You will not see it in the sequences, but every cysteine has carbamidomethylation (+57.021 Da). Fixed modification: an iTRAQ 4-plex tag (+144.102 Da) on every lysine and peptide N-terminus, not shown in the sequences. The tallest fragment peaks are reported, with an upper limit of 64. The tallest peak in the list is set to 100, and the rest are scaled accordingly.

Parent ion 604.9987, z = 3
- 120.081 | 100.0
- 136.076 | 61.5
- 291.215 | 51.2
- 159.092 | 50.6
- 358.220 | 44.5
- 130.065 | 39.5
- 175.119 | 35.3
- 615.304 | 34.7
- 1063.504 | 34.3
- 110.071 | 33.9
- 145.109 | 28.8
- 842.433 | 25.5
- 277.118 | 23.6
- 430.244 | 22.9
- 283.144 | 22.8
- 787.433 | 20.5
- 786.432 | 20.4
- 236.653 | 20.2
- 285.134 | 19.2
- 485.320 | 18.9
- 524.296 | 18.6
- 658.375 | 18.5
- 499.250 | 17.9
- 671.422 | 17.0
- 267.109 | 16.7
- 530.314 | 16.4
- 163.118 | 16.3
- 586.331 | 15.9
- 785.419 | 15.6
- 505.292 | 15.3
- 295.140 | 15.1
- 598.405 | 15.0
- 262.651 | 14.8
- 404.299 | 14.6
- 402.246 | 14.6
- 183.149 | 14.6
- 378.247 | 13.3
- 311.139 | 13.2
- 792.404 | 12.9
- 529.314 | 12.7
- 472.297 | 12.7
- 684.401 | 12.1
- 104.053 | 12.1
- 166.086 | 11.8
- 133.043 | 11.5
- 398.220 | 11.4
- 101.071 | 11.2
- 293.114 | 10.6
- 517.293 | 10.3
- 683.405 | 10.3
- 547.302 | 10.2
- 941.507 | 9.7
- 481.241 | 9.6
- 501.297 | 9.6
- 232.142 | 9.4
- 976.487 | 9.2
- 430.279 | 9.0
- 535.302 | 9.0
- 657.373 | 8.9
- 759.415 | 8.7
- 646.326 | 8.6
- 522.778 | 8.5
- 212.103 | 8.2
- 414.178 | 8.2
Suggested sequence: VNPCIGGVILFHETL
Confidence in the match: almost certain, 99%
Modified residues: only the fixed ones
Molecular formula: C80[13C]3H133N20[15N]O22S
Calculated monoisotopic mass: 1811.9726 Da
Intensity explained: 29%
Cleavages seen: 8 of 14
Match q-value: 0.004
Measured neutral mass: 1811.974 Da
Cleavage: one end was not made by the enzyme
Ion assignments: [(499.250, "y4"), (646.326, "y5"), (759.415, "y6"), (358.220, "b2"), (615.304, "b4"), (785.419, "b6"), (842.433, "b7"), (941.507, "b8"), (481.241, "y4-H2O"), (398.220, "internal LFH"), (414.178, "internal FHE"), (110.071, "Imm-H"), (120.081, "Imm-F"), (133.043, "Imm-C(cam)"), (145.109, "whole tag")]

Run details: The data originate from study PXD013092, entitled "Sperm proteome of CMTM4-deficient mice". Origin (species): Mus musculus. Conditions of this sample: material: sperm; itraq mix: Cmtm4 knockout and wild type. Digest: trypsin. The experiment used Q Exactive as its mass spectrometer.